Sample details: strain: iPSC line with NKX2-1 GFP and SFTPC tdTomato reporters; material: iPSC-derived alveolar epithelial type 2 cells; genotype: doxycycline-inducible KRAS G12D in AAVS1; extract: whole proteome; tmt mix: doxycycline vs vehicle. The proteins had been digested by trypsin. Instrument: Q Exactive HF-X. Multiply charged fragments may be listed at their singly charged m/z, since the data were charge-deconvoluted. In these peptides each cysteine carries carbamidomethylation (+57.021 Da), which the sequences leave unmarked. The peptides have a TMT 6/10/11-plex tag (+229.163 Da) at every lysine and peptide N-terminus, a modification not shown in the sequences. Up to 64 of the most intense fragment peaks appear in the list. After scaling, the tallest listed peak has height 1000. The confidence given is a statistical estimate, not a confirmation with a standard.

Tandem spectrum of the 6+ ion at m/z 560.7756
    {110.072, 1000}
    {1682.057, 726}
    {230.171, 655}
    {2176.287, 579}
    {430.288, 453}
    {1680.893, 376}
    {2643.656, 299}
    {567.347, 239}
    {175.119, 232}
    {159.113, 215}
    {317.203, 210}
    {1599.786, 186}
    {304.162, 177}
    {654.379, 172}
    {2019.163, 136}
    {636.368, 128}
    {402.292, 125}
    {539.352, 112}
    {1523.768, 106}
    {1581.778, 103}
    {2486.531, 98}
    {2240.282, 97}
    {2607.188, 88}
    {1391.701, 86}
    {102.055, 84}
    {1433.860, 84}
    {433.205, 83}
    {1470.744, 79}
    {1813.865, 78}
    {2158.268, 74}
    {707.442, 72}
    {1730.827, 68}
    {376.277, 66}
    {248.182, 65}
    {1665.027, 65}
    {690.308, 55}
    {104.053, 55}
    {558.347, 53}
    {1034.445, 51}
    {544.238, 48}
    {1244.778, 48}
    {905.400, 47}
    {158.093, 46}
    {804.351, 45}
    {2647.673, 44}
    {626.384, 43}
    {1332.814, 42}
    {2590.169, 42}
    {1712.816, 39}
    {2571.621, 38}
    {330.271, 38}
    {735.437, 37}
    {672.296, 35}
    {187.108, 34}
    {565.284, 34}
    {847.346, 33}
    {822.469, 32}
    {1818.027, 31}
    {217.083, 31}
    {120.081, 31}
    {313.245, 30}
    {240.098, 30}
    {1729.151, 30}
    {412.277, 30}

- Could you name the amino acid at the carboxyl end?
  It is arginine (R).

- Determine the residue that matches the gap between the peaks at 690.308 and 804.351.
  Here the gap is 114.043, a match for asparagine (N) with its residue mass of 114.043.

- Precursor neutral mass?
  3358.610 Da; that is (m/z − 1.00728) times 6.

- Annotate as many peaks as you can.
  y1 at 175.119 | y2 at 304.162 | y3 at 433.205 | y5 at 690.308 | y6 at 804.351 | y7 at 905.400 | y8 at 1034.445 | y9 at 1391.701 | y19 at 2607.188 | b1 at 317.203 | b2 at 430.288 | b3 at 567.347 | b4 at 654.379 | b11 at 1470.744 | b12 at 1599.786 | b13 at 1730.827 | y1-NH3 at 158.093 | y4-NH3 at 544.238 | y5-H2O at 672.296 | y19-NH3 at 2590.169 | b2-H2O at 412.277 | b4-H2O at 636.368 | b5-H2O at 735.437 | b6-H2O at 822.469 | b12-H2O at 1581.778 | b13-H2O at 1712.816 | b14-H2O at 1813.865 | a2 at 402.292 | a3 at 539.352 | a4 at 626.384 | SV-CO internal at 159.113 | SV internal at 187.108 | SE internal at 217.083 | imm. E at 102.055 | imm. M at 104.053 | imm. H at 110.072 | whole tag at 230.171

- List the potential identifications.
  SLHSVSEERTDEMTHKETNEQEER (0.99)

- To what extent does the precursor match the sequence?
  m/z calculated: 560.7756. Resulting error: -0.1 ppm.